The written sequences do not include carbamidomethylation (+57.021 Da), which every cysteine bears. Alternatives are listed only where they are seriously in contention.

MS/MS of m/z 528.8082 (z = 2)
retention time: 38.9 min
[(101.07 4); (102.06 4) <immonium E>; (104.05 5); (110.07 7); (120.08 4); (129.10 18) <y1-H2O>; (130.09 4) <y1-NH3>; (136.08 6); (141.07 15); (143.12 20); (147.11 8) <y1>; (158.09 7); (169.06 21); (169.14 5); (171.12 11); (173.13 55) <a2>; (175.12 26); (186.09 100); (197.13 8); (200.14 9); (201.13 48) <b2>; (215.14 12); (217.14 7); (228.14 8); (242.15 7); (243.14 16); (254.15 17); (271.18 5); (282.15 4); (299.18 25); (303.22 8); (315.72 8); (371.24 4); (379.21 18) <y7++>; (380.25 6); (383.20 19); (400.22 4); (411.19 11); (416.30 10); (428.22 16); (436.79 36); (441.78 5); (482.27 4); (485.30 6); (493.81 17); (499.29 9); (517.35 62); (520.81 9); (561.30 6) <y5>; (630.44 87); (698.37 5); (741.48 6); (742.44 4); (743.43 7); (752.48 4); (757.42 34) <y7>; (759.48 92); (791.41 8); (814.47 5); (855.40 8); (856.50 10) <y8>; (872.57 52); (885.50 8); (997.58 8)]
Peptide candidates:
  TVVPVADVEK 0.65
  something else 0.35

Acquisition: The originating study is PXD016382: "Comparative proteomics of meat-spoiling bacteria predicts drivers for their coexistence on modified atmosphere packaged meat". The proteins had been digested by trypsin. Instrument: Q Exactive HF-X (fragmentation by HCD).